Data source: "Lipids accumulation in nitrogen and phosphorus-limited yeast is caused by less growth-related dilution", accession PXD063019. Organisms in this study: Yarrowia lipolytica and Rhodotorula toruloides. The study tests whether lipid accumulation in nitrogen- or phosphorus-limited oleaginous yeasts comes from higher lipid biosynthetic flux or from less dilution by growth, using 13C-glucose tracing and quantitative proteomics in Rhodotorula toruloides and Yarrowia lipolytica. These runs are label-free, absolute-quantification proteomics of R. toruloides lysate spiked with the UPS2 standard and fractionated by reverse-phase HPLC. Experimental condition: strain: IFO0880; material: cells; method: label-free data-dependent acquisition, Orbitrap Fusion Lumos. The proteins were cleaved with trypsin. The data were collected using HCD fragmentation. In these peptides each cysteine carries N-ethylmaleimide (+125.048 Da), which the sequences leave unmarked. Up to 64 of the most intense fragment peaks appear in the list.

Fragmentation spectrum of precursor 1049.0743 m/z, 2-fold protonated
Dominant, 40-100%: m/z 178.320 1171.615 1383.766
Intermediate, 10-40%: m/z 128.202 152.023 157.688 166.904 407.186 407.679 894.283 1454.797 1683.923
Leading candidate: NVSIASAALVSSYHLQPIAR
P(correct): 60%
Neutral mass: 2096.134 Da
Interpreted peaks: y10 at 1171.615 | y12 at 1383.766 | y13 at 1454.797 | y16 at 1683.923